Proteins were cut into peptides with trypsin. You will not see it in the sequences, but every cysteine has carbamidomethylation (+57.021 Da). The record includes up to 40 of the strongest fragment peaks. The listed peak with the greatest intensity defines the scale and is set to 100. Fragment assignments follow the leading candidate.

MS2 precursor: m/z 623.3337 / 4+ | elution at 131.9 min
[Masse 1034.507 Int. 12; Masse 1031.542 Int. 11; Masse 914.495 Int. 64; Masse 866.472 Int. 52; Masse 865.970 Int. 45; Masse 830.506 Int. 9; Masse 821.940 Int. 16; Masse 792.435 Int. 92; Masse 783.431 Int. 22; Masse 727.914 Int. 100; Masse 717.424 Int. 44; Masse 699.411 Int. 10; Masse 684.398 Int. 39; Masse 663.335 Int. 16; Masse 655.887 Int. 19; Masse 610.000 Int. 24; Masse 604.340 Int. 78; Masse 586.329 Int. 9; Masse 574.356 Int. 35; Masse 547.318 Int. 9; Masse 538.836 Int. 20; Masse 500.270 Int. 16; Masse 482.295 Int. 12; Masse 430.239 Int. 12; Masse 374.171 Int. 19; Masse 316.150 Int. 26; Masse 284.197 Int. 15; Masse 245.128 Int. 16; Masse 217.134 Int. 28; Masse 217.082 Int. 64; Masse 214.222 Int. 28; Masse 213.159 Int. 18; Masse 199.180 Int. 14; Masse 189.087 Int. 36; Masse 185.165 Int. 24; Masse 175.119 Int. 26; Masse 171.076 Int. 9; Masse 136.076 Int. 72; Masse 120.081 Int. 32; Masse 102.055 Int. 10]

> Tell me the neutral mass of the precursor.
2489.306 Da, obtained as 4 × (m/z − 1.00728).

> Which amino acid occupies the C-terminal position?
Arginine (R).

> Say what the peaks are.
* 102.055 = imm. E
* 120.081 = imm. F
* 136.076 = imm. Y
* 175.119 = y1
* 185.165 = int VI-CO
* 189.087 = a2
* 213.159 = int VI
* 217.082 = b2
* 217.134 = int PF-CO
* 245.128 = int PF
* 284.197 = int VIA
* 316.150 = b3
* 374.171 = int PFE
* 482.295 = y8++
* 500.270 = b5
* 538.836 = y9++
* 574.356 = y10++
* 610.000 = y16+++
* 655.887 = y11++
* 663.335 = b6
* 684.398 = y12++
* 727.914 = y13++
* 783.431 = y14-H2O++
* 792.435 = y14++
* 865.970 = y15++
* 866.472 = y15++ 13C
* 914.495 = y16++
* 1031.542 = y18++

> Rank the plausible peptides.
SEVIAYPFESGYAITLAHPLRR
Posterior probability: 99%

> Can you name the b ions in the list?
b2, b3, b5 and b6.

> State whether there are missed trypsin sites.
The chain stayed uncut after R21, which makes 1.

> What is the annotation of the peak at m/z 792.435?
The m/z 792.435 peak is y14++, meaning the last 14 residues (ESGYAITLAHPLRR), charge 2+.

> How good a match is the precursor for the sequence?
Taking 623.3339 as the calculated m/z, the error equals -0.4 ppm.